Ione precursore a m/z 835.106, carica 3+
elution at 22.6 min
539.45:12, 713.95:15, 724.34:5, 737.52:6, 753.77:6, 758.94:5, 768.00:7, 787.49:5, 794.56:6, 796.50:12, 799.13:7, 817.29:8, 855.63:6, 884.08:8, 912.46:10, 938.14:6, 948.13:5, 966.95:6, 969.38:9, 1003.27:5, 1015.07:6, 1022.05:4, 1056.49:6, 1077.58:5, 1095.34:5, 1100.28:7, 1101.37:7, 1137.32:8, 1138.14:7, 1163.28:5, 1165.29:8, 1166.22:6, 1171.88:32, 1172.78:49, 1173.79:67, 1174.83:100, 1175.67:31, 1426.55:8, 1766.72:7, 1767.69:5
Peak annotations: b5^2 at 539.45, y16^2 at 713.95, b9^2 at 724.34, b1 at 737.52, b10-H2O^2 at 758.94, b10^2 at 768.00, b11-H2O^2 at 787.49, b2 at 794.56, b11^2 at 796.50, y19^2 at 855.63, y20^2 at 884.08, y10 at 912.46, b14^2 at 938.14, y11 at 969.38, b16^2 at 1022.05, y12 at 1056.49, b5 at 1077.58, b20^2 at 1165.29, b6-H2O at 1172.78, y16 at 1426.55, y20 at 1766.72, y20 M+1 at 1767.69
Candidate sequences: {"(+304.21)-K(+304.21)GP(+15.99)P(+15.99)GP(+15.99)P(+15.99)GSSGP(+15.99)P(+15.99)GPAGATGR": "60%", "(+304.21)-K(+304.21)GP(+15.99)P(+15.99)GP(+15.99)P(+15.99)GSSGPP(+15.99)GP(+15.99)AGATGR": "10%"}
Measured neutral mass: 2502.296 Da

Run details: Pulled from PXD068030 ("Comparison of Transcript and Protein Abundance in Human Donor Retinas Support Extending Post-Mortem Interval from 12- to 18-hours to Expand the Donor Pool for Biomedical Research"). Origin (species): Homo sapiens. Conditions of this sample: material: retina (macular punch inferior to fovea); mixed in multiplex: post-mortem interval 12 h and 18 h, 7 donors; fraction: high pH fraction 23% acetonitrile. Peptides were generated by digestion with trypsin. Peptides were fragmented with CID and the spectra were recorded on Orbitrap Eclipse. The fragment scans are low resolution (about ±0.5 m/z).